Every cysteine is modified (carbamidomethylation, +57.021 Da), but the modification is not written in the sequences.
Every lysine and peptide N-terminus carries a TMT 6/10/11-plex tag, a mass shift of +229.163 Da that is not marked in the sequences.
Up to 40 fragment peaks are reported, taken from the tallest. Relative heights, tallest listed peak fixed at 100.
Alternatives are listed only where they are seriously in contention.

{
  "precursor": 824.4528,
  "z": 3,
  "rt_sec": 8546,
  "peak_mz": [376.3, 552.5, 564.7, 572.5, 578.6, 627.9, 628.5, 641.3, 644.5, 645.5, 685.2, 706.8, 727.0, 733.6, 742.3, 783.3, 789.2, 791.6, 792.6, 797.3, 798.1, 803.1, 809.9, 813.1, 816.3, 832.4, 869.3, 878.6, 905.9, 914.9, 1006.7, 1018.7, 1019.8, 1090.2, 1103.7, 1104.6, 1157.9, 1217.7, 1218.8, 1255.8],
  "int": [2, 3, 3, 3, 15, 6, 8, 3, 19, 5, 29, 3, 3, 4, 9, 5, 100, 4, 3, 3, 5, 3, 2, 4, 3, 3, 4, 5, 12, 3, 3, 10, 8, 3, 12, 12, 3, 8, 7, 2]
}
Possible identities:
1. NEFITLAHVNPQSFPGNK, 0.99
Calculated monoisotopic mass: 2470.3374 Da
From protein: Poly(A) polymerase gamma (PAPOLG, Q9BWT3)
Species: Homo sapiens
Residues whose order the peaks leave open: N1-A7, P15-N17
Peak labels: b10++ 685.2, y4 644.5, b8++ 578.6, y8 1103.7, b14-H2O++ or b14-NH3++ 905.9, b7 1018.7, b7 isotope 1019.8, y9 1217.7, y9 isotope 1218.8, b9++ 627.9, y4 isotope 645.5, y6 878.6, y5 791.6, y8++ 552.5, y7 1006.7, y1 376.3

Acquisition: The sample was obtained from Homo sapiens. The sample: run type: fraction series; strain: Jurkat; material: cells; health: T-cell acute lymphoblastic leukemia cell line; time: 4 hours; tmt channels: vehicle (DMSO) x3, ALV1 1 µM, ALV2 1 µM; fraction: 10. The protein sample was treated with trypsin for digestion. Which instrument and fragmentation? Orbitrap Fusion Lumos and CID. Fragments were measured at unit resolution, so match them within 0.5 m/z.